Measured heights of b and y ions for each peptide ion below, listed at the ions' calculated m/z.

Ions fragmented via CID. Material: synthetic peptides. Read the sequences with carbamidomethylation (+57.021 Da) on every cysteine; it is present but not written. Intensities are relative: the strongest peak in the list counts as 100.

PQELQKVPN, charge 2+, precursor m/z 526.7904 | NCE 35
226.119	16	b2
230.114	86	y2
293.171	25	y5^2+
329.182	10	y3
355.161	10	b3
362.703	2	b6^2+
412.237	20	b7^2+
414.235	4	y7^2+
457.277	12	y4
460.764	27	b8^2+
468.245	14	b4
478.264	4	y8^2+
585.336	8	y5
596.304	8	b5
698.420	8	y6
724.399	20	b6
823.467	100	b7
827.462	16	y7
920.520	2	b8

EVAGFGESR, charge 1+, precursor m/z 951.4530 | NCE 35
391.194	5	y3
448.215	7	y4
561.267	7	b6
595.283	8	y5
652.305	21	y6
690.309	2	b7
723.342	17	y7
777.341	1	b8
822.410	100	y8

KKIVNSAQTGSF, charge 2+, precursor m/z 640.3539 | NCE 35
253.118	19	y2
257.197	7	b2
310.140	4	y3
335.716	2	b6^2+
370.281	16	b3
371.235	3	b7^2+
411.187	18	y4
435.264	4	b8^2+
469.350	39	b4
485.788	16	b9^2+
514.298	50	b10^2+
539.246	23	y5
557.814	100	b11^2+
576.306	8	y11^2+
583.393	23	b5
610.283	16	y6
670.425	21	b6
697.315	9	y7
741.462	33	b7
811.358	21	y8
869.520	79	b8
910.427	16	y9
970.568	30	b9
1023.511	8	y10
1027.589	21	b10
1114.621	7	b11
1151.605	13	y11

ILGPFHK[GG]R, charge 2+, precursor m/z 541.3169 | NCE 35
175.119	7	y1
227.175	3	b2
284.197	2	b3
351.196	2	y4^2+
381.250	1	b4
399.722	18	y5^2+
417.257	14	y2
428.233	100	y6^2+
454.261	5	b7^2+
484.775	41	y7^2+
528.318	6	b5
554.316	6	y3
665.377	9	b6
701.384	4	y4
798.437	7	y5
855.458	24	y6
907.515	7	b7
968.542	2	y7

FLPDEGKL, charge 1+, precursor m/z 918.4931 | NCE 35
317.218	3	y3
446.261	10	y4
561.288	1	y5
602.282	9	b5
658.341	100	y6
659.304	11	b6
771.425	4	y7
787.398	14	b7